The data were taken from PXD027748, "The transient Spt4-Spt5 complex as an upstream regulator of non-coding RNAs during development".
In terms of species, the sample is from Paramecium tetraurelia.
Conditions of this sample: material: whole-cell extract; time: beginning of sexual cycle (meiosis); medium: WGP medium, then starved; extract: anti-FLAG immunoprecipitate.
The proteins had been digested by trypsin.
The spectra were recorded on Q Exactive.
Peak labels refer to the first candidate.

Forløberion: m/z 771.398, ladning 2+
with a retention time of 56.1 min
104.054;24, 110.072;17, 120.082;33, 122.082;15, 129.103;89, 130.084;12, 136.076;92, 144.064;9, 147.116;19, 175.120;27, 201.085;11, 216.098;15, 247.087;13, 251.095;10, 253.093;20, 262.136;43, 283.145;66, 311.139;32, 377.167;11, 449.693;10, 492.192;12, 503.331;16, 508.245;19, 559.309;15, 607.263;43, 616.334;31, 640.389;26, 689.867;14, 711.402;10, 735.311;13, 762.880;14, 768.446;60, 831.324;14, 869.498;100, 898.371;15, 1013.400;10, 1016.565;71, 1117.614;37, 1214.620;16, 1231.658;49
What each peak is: y1 175.120 | y4 503.331 | y5 640.389 | y7 768.446 | y8 869.498 | y9 1016.565 | y10 1117.614 | y10++ 559.309 | y11 1231.658 | y11++ 616.334 | y12++ 689.867 | b2 311.139 | y11-NH3 1214.620 | a2 283.145 | prec-NH3++ 762.880 | internal-NT 216.098 | immonium H 110.072 | immonium F 120.082 | immonium Y 136.076
Peptide: YFNTFTGAHSLKR [almost certain]
Mods: none; Molecular formula: C71H104N20O19; Calculated mass: 1540.7787 Da; Matched intensity: 63%; Cleavages seen: 9 of 12; Observed mass: 1540.781 Da; Residues whose order the peaks leave open: G7-A8, S10-K12